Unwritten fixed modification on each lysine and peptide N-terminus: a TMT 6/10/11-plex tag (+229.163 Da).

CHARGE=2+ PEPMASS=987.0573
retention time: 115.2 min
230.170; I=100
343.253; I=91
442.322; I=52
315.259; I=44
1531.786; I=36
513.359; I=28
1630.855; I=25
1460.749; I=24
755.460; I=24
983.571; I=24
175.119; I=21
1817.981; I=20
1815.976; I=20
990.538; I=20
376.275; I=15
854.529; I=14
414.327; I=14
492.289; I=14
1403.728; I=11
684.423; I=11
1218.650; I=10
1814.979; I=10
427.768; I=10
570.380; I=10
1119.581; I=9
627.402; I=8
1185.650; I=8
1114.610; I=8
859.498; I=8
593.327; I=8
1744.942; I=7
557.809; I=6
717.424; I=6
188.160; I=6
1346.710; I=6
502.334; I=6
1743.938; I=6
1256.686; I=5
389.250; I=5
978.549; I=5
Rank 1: LVAGGGAVEMAASQLLTR
Certainty: 0.99
Formula: C82[13C]4H150N23[15N]O26S
Monoisotopic mass: 1972.0978 Da
Error: +1.1 ppm
Explained intensity: 84%
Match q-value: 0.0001
Taxon: Drosophila melanogaster
Order not shown by the fragments: S13-Q14, L16-T17
Peak annotations:
230.170; I=100 (whole tag)
343.253; I=91 (b1)
442.322; I=52 (b2)
315.259; I=44 (a1)
1531.786; I=36 (y16)
513.359; I=28 (b3)
1630.855; I=25 (y17)
1460.749; I=24 (y15)
755.460; I=24 (b7)
983.571; I=24 (b9)
175.119; I=21 (y1)
1817.981; I=20 (none)
1815.976; I=20 (none)
990.538; I=20 (y9)
376.275; I=15 (none)
854.529; I=14 (b8)
414.327; I=14 (a2)
492.289; I=14 (none)
1403.728; I=11 (y14)
684.423; I=11 (b6)
1218.650; I=10 (y11)
1814.979; I=10 (none)
427.768; I=10 (none)
570.380; I=10 (b4)
1119.581; I=9 (y10)
627.402; I=8 (b5)
1185.650; I=8 (b11)
1114.610; I=8 (b10)
859.498; I=8 (y8)
593.327; I=8 (none)
1744.942; I=7 (none)
557.809; I=6 (none)
717.424; I=6 (y6)
188.160; I=6 (none)
1346.710; I=6 (y13)
502.334; I=6 (y4)
1743.938; I=6 (none)
1256.686; I=5 (b12)
389.250; I=5 (y3)
978.549; I=5 (parent-NH3++)

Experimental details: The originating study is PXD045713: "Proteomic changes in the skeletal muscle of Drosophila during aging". The sample originates from Drosophila melanogaster. Conditions of this sample: run type: fraction series; strain: w1118; material: thorax (skeletal muscle), male; mixed conditions: age 1 week and 8 weeks; fraction: 6. Digestion enzyme: trypsin. Data were collected with HCD fragmentation on Orbitrap Fusion.